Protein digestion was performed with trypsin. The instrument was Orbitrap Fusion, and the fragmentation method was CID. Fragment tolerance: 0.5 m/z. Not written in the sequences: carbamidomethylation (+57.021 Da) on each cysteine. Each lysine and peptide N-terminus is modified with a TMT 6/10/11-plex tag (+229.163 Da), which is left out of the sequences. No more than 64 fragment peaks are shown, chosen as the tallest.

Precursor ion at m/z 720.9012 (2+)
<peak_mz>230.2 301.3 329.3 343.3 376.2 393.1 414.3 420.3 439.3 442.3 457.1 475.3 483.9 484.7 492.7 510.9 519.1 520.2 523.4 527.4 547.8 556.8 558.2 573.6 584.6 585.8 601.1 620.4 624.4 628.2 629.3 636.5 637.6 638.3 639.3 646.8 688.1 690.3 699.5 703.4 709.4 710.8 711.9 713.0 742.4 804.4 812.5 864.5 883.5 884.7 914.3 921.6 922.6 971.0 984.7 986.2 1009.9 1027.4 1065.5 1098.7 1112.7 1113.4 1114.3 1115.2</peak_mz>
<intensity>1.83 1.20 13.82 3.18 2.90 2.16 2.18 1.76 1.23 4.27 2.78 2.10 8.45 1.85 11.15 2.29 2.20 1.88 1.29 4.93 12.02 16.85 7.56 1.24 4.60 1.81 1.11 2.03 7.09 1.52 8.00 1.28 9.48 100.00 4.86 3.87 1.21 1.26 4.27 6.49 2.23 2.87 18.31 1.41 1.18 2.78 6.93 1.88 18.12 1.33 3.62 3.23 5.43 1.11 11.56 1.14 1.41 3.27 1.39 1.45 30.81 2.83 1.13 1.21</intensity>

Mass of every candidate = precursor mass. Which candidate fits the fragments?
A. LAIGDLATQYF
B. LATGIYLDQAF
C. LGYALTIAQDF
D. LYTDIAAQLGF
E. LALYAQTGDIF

The peptide is LAIGDLATQYF (A).

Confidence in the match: high, 99%
Annotation: y2 (329.3), y3 (457.1), y4 (558.2), y5 (629.3), y8 (914.3), y9 (1027.4), b1 (343.3), b2 (414.3), b3 (527.4), b4 (584.6), b5 (699.5), b6 (812.5), b7 (883.5), b8 (984.7), b9 (1112.7), prec-H2O(2+) (711.9), b7 M+1 (884.7)